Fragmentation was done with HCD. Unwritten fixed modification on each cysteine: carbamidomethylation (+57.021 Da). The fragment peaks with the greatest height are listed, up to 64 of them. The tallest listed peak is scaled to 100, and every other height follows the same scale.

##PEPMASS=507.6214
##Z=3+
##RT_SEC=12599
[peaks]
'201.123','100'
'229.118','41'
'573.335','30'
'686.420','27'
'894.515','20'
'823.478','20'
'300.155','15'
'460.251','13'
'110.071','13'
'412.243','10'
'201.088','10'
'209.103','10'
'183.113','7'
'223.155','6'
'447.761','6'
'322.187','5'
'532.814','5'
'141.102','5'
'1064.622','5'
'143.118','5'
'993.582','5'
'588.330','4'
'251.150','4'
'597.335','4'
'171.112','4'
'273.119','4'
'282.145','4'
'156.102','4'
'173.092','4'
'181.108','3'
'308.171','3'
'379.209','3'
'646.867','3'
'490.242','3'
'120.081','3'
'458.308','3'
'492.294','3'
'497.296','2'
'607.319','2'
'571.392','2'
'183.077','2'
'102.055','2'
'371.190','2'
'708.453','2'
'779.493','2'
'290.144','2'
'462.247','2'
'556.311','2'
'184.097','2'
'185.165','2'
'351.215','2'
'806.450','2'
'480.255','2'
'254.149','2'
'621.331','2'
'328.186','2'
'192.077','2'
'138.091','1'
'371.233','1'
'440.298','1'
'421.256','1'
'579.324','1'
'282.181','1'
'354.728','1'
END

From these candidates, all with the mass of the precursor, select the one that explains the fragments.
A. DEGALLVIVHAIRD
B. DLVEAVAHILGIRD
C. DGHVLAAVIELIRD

B, DLVEAVAHILGIRD. For the b and y ions, the match counts are 3 for A, 16 for B and 1 for C.

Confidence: 99%
Fragment ions:
Imm-E: 102.055
Imm-H: 110.071
AV-CO internal: 143.118
AV internal: 171.112
EA-CO internal: 173.092
AH-CO internal: 181.108
EA-H2O internal: 183.077
EA internal: 201.088
a2: 201.123
AH internal: 209.103
HI-CO internal: 223.155
b2: 229.118
HI internal: 251.150
y2-NH3: 273.119
VEA-H2O internal: 282.145
y2: 290.144
VEA internal: 300.155
VAH internal: 308.171
AHI internal: 322.187
b3: 328.186
EAVA internal: 371.190
AVAH internal: 379.209
y7^2: 412.243
VAHI internal: 421.256
LGIR internal: 440.298
y8^2: 447.761
y4: 460.251
y9^2: 497.296
y10^2: 532.814
y5-NH3: 556.311
y5: 573.335
y11-H2O^2: 588.330
y11^2: 597.335
y12^2: 646.867
y6: 686.420
y7-NH3: 806.450
y7: 823.478
y8: 894.515
y9: 993.582
y10: 1064.622